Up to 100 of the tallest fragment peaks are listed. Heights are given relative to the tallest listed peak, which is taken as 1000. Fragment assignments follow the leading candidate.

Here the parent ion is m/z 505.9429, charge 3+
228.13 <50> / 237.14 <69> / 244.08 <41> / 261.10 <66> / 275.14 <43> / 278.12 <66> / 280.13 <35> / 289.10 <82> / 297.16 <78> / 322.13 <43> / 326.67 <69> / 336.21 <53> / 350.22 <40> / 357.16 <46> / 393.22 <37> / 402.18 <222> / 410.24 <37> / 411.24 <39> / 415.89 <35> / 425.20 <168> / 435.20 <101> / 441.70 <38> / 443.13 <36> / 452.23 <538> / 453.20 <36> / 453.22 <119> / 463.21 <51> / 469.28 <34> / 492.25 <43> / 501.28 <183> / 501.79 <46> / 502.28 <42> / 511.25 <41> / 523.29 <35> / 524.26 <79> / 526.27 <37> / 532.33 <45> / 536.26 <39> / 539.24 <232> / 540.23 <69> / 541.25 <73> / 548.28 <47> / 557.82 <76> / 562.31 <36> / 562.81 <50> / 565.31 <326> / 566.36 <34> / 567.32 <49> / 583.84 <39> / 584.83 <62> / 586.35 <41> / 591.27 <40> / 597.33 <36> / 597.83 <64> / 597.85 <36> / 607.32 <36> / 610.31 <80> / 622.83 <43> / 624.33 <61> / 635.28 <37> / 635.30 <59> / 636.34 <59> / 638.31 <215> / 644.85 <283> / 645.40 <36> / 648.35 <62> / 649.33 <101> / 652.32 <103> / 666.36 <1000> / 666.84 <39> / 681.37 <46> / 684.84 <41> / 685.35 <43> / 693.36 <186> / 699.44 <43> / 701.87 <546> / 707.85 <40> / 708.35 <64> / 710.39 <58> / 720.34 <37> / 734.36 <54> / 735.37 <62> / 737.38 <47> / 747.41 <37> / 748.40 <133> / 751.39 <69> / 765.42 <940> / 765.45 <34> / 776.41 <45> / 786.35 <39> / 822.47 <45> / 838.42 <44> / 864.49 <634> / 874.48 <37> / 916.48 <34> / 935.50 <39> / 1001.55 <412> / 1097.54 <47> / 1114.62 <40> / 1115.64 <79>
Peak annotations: y3 +YNR at 452.23, y4 +L at 565.31, y5 +T at 666.36, y6 +V at 765.42, y7 +V at 864.49, y8 +H at 1001.55, y8 2+ at 501.28, y9 +L at 1114.62, y9 2+ at 557.82, y10 2+ +C[+71.0371] at 644.85, y11 2+ +N at 701.87, b2 +LN at 228.13, b3 +C[+71.0371] at 402.18, b5 +LH at 652.32, b5 2+ at 326.67, b6 +V at 751.39, y3-NH3 at 435.20, y4-NH3 at 548.28, y5-H2O at 648.35, y5-NH3 at 649.33, y6-H2O at 747.41, y6-NH3 at 748.40, y10-NH3 2+ at 636.34, y11-NH3 2+ at 693.36, b5-NH3 at 635.30, b6-NH3 at 734.36, a5 at 624.33, internal NC[+71.0371] at 289.10, internal C[+71.0371]LH at 425.20, internal TLYN at 492.25, internal C[+71.0371]LHV at 524.26, internal NC[+71.0371]LH at 539.24
Matches:
#1 LNC[+71.0371]LHVVTLYNR, 99%
Explained intensity: 67%
Protein match: Glycogen phosphorylase, brain form (PYGB, P11216)
Neutral mass: 1514.807 Da
Order taken from the database: Y10-R12

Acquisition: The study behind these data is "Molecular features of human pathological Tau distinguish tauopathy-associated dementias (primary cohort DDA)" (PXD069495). The sample originates from Homo sapiens. The sample: material: cerebral cortex; clinical group: chronic traumatic encephalopathy; extract: sarkosyl-insoluble fraction. The digest was prepared with trypsin. Data were collected on timsTOF Pro.